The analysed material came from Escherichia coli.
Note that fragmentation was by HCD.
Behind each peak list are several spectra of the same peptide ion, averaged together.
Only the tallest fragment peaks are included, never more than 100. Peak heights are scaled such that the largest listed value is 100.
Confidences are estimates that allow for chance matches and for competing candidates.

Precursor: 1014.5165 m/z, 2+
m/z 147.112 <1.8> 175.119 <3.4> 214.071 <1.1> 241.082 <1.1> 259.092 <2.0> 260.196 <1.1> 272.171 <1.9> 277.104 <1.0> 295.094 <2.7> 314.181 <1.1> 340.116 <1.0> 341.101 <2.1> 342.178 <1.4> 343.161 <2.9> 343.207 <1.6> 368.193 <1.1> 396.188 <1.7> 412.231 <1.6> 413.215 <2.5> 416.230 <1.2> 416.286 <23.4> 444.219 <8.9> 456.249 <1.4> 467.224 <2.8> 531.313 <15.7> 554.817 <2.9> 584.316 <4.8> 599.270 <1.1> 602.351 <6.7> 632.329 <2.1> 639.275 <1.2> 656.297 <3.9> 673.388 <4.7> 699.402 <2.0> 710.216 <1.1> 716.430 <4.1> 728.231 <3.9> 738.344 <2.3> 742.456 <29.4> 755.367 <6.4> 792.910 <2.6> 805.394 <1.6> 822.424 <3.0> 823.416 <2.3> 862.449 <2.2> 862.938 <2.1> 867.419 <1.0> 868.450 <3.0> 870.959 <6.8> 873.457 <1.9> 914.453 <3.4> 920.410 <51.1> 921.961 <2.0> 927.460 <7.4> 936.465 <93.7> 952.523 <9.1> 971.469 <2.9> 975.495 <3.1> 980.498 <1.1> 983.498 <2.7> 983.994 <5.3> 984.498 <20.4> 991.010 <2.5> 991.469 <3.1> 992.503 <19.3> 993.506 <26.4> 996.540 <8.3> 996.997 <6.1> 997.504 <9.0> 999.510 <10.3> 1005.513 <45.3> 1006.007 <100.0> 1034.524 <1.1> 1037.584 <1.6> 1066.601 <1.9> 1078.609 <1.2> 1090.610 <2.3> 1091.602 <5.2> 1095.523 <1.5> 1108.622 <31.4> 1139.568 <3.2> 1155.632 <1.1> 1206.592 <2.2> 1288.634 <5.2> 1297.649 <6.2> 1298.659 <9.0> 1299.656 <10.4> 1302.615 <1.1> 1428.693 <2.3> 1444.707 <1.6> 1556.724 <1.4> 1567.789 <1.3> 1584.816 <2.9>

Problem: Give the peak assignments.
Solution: 175.119 = y1 | 343.207 = y3 | 584.316 = y6 | 1037.584 = y10 | 1108.622 = y11 | 554.817 = y11^2 | 1584.816 = y15 | 792.910 = y15^2 | 870.959 = y16^2 | 444.219 = b4 | 805.394 = b7 | 920.410 = b8 | 1444.707 = b13 | 927.460 = b18^2 | 412.231 = y4-H2O | 413.215 = y4-NH3 | 1090.610 = y11-H2O | 1091.602 = y11-NH3 | 1567.789 = y15-NH3 | 862.449 = y16-NH3^2 | 416.230 = a4 | 1005.513 = prec-H2O^2 | 1006.007 = prec-NH3^2 | 862.938 = y16-NH3^2 isotope

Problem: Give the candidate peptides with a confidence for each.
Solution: SAERPTYDAPTVRPGSPAR - 0.99

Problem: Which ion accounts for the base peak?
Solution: At m/z 1006.007: prec-NH3^2, corresponding to the whole peptide after loss of ammonia.

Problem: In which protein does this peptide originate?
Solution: HTH-type transcriptional regulator MetR (metR, P0A9F9), residues 298 to 316.